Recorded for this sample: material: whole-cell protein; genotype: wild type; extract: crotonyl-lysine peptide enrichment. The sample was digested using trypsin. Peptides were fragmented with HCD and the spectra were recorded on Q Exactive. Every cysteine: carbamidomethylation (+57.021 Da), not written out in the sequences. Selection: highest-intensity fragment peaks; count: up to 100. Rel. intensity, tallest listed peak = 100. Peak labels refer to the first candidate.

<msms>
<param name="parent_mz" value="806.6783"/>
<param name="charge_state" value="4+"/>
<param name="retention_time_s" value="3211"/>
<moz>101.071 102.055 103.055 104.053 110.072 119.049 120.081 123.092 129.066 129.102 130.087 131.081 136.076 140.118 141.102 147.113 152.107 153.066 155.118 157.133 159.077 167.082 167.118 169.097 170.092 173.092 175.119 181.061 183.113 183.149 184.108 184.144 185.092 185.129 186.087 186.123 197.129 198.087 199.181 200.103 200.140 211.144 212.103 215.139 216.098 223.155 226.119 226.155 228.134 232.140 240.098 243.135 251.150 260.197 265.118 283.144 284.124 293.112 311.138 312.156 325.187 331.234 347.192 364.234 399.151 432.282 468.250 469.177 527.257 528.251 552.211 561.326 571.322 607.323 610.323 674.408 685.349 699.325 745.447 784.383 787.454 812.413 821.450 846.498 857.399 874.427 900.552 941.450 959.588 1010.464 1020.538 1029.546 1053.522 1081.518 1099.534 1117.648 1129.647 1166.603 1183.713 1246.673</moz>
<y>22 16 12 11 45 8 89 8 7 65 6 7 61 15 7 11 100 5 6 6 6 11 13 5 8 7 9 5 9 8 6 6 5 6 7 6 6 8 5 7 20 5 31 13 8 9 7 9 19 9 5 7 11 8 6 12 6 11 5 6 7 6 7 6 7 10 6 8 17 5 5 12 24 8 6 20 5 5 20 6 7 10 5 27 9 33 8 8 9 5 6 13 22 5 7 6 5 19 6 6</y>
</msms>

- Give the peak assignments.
  imm. Q (101.071); imm. E (102.055); b2-H2O++ (120.081); y1-H2O (129.102); y1-NH3 (130.087); y1 (147.113); y2 (260.197); int PAD (284.124); y3 (331.234); int PADD (399.151); y4 (432.282); b4-NH3 (468.250); y5 (561.326); y6 (674.408); b6 (685.349); y7 (745.447); y8 (846.498); b8 (857.399); y9 (959.588); y20-H2O++ (1020.538); y20++ (1029.546); b9 (1053.522); y11 (1117.648); b10 (1166.603)

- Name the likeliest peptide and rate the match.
  KQVEEAGDK[Crotonyl]LPADDKTAIESALTALETALK (85%) or K[Crotonyl]QVEEAGDKLPADDKTAIESALTALETALK (15%)
Positional isomers that this scan does not fully resolve.

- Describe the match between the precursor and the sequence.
  Referenced to the computed m/z of 806.6791, the error is -0.9 ppm.

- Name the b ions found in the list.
  b6, b8, b9 and b10.

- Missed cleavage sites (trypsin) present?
  After K1 and K15; 2 in total.

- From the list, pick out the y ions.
  y1, y2, y3, y4, y5, y6, y7, y8, y9, y11 and y20.